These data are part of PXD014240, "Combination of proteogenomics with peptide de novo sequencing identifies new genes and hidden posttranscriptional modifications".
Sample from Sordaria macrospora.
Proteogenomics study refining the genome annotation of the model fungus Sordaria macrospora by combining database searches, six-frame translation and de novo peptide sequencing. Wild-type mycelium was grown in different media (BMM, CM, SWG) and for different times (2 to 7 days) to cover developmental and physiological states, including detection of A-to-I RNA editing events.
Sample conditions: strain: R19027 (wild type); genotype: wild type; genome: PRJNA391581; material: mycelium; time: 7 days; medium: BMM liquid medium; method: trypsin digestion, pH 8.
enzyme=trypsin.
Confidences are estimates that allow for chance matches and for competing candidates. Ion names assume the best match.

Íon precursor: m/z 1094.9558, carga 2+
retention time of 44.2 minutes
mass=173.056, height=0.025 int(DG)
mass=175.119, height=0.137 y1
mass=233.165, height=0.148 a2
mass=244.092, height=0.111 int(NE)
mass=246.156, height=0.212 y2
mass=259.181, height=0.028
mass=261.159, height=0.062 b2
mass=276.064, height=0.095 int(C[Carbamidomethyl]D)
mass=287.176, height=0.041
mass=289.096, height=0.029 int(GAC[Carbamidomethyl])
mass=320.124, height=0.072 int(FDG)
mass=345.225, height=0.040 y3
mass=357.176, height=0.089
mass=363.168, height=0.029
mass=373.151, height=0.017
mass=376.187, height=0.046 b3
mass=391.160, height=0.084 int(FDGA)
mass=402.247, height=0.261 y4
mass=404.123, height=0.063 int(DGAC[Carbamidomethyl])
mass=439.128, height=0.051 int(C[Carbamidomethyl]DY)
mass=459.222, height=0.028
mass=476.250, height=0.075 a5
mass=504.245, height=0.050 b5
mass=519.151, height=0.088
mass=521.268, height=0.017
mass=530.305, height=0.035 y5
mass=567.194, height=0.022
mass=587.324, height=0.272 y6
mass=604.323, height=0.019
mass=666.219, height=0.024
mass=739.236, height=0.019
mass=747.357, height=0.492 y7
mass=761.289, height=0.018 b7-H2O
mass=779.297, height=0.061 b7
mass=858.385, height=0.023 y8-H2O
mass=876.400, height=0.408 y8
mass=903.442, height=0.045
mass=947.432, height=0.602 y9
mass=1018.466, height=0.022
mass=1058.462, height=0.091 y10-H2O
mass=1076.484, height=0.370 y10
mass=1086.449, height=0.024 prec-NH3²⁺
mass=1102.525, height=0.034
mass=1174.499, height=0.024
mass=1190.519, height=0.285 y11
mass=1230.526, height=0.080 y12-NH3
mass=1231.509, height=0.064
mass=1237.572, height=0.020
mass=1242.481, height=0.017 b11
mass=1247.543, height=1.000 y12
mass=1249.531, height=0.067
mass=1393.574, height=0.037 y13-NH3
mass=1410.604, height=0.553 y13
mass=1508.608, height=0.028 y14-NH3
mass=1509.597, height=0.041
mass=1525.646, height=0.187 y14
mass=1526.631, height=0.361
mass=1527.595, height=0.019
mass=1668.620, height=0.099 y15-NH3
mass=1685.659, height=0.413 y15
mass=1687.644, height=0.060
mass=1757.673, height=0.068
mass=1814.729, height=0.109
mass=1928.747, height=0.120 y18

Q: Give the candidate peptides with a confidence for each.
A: LFDGAC[Carbamidomethyl]DYGNEAEC[Carbamidomethyl]GQGVAR 0.99